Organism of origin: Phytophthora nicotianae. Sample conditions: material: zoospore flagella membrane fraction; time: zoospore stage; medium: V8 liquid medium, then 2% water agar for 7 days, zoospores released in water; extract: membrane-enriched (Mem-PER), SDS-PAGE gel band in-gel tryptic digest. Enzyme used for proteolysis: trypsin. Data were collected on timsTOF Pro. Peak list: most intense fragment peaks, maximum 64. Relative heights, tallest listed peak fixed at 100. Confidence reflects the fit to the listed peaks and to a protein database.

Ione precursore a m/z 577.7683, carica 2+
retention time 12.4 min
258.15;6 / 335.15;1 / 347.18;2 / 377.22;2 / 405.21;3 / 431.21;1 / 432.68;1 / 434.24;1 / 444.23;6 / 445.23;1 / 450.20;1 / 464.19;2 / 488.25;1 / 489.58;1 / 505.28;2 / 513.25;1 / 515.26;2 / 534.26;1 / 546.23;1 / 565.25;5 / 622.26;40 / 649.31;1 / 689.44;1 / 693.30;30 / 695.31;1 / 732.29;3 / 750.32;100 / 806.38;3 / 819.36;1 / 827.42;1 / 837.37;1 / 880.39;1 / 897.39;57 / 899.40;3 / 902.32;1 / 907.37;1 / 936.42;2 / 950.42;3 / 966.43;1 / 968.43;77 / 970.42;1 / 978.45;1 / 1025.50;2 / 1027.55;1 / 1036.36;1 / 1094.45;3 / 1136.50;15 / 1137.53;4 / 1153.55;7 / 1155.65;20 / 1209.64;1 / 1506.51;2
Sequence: SVAFGAGTEC[Carbamidomethyl]R
Match confidence: high
Also possible: nothing close
Formula: C47H75N15O17S | Intensity explained: 77% | Bonds covered: 8 of 10 | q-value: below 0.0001 | Neutral mass: 1153.522 Da | Residues the ladder does not order: S1-V2, C10-R11
Peak identities: 258.15 -> b3 | 335.15 -> y2 | 377.22 -> a4 | 405.21 -> b4 | 444.23 -> b5-H2O | 464.19 -> y3 | 515.26 -> b6-H2O | 565.25 -> y4 | 622.26 -> y5 | 693.30 -> y6 | 750.32 -> y7 | 897.39 -> y8 | 950.42 -> y9-H2O | 968.43 -> y9